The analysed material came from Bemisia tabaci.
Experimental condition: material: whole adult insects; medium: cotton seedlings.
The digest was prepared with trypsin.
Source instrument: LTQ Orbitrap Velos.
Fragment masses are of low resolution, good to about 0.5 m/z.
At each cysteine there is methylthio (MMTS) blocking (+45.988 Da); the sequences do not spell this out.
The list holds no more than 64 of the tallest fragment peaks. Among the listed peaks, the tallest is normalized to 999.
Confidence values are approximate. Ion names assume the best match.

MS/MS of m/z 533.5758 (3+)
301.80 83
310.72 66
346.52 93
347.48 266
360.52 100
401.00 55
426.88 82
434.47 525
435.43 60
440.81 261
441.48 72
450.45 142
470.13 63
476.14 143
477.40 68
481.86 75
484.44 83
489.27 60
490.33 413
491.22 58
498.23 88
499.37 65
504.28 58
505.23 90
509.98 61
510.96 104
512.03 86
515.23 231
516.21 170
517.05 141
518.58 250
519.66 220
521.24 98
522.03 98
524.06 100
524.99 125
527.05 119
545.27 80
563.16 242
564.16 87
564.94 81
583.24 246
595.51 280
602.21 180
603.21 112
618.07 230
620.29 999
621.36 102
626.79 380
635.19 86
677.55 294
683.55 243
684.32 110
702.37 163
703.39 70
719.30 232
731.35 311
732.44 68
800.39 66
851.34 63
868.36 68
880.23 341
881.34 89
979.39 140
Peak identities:
563.16  y5
620.29  y6 +G
310.72  y6++
719.30  y7 +V
360.52  y7++
868.36  y8 +C
504.28  b4
731.35  b6 +NI
880.23  b7 +C
440.81  b7++
979.39  b8 +V
490.33  b8++
518.58  b9++ +G
583.24  b10++ +E
626.79  b11++ +S
545.27  y5-H2O
602.21  y6-H2O
851.34  y8-NH3
434.47  y8++ or y4
564.16  y5 isotope
621.36  y6 isotope
732.44  b6 isotope
881.34  b7 isotope
Call: KLCLNICVGESGDR
Estimated probability: 99%
Other candidates: none
Elemental formula: C63H111N19O21S4; Matched intensity: 52%; Cleavages seen: 7 of 13; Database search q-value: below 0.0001; From protein: Ribosomal protein L11 (BEMITA_LOCUS1930, A0A9P0A229); Species: Bemisia tabaci; Observed mass: 1597.706 Da